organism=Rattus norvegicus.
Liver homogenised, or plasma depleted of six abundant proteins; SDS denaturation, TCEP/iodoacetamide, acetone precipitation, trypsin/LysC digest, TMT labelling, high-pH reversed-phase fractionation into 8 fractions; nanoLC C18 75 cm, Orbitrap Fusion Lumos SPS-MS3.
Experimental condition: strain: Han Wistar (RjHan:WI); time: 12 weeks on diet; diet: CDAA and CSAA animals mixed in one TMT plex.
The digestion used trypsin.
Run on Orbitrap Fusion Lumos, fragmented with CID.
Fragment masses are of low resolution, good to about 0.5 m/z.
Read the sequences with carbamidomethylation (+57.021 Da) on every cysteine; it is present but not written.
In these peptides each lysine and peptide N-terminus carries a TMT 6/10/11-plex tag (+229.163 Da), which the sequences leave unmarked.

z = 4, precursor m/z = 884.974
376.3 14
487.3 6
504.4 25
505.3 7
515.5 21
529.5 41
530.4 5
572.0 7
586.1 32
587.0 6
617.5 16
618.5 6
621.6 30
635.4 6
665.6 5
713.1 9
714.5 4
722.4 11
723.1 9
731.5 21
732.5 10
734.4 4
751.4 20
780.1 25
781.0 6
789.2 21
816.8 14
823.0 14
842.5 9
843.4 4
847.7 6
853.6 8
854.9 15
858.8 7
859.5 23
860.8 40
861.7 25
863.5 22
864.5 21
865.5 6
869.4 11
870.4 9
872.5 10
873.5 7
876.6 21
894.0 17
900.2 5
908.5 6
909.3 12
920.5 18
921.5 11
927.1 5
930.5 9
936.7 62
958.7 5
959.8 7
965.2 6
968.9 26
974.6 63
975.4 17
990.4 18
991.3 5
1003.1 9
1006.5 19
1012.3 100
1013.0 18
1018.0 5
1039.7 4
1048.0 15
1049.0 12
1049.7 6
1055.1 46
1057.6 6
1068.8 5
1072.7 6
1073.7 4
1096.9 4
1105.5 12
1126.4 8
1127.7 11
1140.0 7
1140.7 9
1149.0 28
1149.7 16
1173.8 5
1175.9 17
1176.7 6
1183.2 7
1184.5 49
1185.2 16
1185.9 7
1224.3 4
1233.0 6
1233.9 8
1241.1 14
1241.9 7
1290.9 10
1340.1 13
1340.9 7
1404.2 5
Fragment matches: [(376.3, "y(1)"), (487.3, "y(2)-NH3"), (504.4, "y(2)"), (505.3, "y(2) isotope"), (529.5, "b(7)++"), (586.1, "b(8)++"), (617.5, "y(3)"), (618.5, "y(3) isotope"), (621.6, "b(9)++"), (635.4, "b(3)"), (714.5, "y(4)-NH3"), (722.4, "b(11)++"), (731.5, "y(4)"), (732.5, "y(4) isotope"), (734.4, "b(4)"), (751.4, "b(16)+++"), (780.1, "b(12)++"), (842.5, "y(5)-NH3"), (843.4, "y(5)-NH3 isotope"), (859.5, "y(5)"), (860.8, "b(19)+++"), (863.5, "b(5)"), (908.5, "y(12)++"), (920.5, "b(6)"), (921.5, "b(6) isotope"), (958.7, "y(6)"), (974.6, "b(22)+++"), (990.4, "y(13)++"), (1012.3, "b(23)+++"), (1057.6, "b(7)"), (1068.8, "b(15)++"), (1072.7, "y(7)"), (1073.7, "y(7) isotope"), (1105.5, "y(15)++"), (1149.0, "y(16)++"), (1184.5, "y(17)++")]
Ranking:
1. LYEVEGHLASDDYGKDLTNVQNLQK | confident
Modifications: only the fixed ones
Molecular formula: C148[13C]12H253N36[15N]3O50
Monoisotopic mass: 3535.8767 Da
Matched intensity: 48%
Bond coverage: 20 of 24
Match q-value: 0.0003
Neutral mass: 3535.867 Da